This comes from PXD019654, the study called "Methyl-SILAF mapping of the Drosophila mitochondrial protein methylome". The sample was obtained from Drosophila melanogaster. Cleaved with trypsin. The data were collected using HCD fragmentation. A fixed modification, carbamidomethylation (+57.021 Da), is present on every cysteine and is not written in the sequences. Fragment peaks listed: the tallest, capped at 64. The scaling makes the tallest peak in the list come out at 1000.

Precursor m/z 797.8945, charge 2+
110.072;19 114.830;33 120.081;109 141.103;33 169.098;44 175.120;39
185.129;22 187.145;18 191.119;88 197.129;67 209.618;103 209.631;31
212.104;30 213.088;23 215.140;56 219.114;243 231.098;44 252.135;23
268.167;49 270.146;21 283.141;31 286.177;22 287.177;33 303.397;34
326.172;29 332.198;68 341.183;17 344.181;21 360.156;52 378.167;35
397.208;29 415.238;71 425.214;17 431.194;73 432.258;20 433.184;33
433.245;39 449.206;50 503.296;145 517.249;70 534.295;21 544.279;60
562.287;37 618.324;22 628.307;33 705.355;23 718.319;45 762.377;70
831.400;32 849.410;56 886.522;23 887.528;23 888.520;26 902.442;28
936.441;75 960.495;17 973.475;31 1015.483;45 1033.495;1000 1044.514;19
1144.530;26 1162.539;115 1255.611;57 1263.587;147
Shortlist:
1. FALTEPSSGSDAGSIR (very strong, 99%)
Chemical formula: C67H107N19O26 | Calculated monoisotopic mass: 1593.7635 Da | Precursor error: +6.9 ppm | Intensity explained: 74% | Cleavages seen: 12 of 15 | Observed mass: 1593.774 Da | Termini: one end was not made by the enzyme
Ions assigned:
1033.495 y11
219.114 b2
1263.587 y13
503.296 y5
1162.539 y12
120.081 imm. F
191.119 a2
936.441 y10
415.238 b4-H2O
517.249 y11²⁺
762.377 y8
332.198 b3
197.129 int LT-H2O
544.279 b5-H2O
849.410 y9
215.140 int LT
268.167 int ALT-H2O
1015.483 y11-H2O
231.098 int TE
175.120 y1
433.245 b4
562.287 b5
831.400 y9-H2O
326.172 int LTE-H2O
1144.530 y12-H2O
213.088 int TE-H2O
705.355 y7
618.324 y6
185.129 int AL
286.177 int ALT
534.295 a5
344.181 int LTE
432.258 y4
187.145 int LT-CO